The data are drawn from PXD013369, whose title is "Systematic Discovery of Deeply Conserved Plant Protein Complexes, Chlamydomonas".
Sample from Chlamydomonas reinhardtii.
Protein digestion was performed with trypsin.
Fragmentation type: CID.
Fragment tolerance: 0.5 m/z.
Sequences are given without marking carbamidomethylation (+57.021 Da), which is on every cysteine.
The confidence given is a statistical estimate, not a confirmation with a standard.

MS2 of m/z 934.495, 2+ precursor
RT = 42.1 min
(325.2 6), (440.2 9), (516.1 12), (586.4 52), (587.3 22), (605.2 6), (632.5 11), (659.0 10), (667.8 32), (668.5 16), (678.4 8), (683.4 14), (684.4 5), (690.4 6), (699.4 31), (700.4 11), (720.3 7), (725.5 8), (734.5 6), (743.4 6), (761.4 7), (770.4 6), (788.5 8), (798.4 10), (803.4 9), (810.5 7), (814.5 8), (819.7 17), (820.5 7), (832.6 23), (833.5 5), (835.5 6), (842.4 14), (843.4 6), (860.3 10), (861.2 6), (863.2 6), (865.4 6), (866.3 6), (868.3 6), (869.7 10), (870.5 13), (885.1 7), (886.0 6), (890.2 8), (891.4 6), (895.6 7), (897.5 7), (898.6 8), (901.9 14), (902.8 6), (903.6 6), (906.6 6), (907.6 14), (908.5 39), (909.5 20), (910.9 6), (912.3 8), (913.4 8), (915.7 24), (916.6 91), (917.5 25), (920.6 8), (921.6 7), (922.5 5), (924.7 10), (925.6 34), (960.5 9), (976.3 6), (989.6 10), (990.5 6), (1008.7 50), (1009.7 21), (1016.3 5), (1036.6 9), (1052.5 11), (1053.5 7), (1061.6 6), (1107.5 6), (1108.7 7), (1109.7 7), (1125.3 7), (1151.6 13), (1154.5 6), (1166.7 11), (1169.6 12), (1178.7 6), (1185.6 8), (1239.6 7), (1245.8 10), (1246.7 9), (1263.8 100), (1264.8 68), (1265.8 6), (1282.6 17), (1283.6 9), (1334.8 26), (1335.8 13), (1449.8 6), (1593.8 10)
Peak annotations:
y_5 586.4
y_6 699.4
y_7 798.4
y_9 1008.7
y_10 1109.7
y_11 1166.7
y_12 1263.8
y_12^2 632.5
y_13 1334.8
y_13^2 667.8
y_14 1449.8
y_14^2 725.5
y_16^2 819.7
y_17^2 870.5
b_6 605.2
b_9 860.3
b_12 1169.6
b_13 1282.6
b_16 1593.8
y_12-18 1245.8
b_5-18 516.1
b_9-18 842.4
b_11-18 1052.5
b_12-18 1151.6
p-18^2 925.6
y_6 13C 700.4
b_9-18 13C 843.4
b_9 13C 861.2
y_9 13C 1009.7
b_11-18 13C 1053.5
y_12 13C 1264.8
b_13 13C 1283.6
y_13 13C 1335.8
Peptide call: ETGMDAPGTPLVLPVDKK (0.99)
Modifications: none
Monoisotopic mass: 1866.9761 Da
Backbone bonds with an ion: 12 of 17
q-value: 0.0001
Species: Chlamydomonas reinhardtii
Observed mass: 1866.975 Da
Order not fixed by the main ion series: G3-M4, P10-L11, P14-D16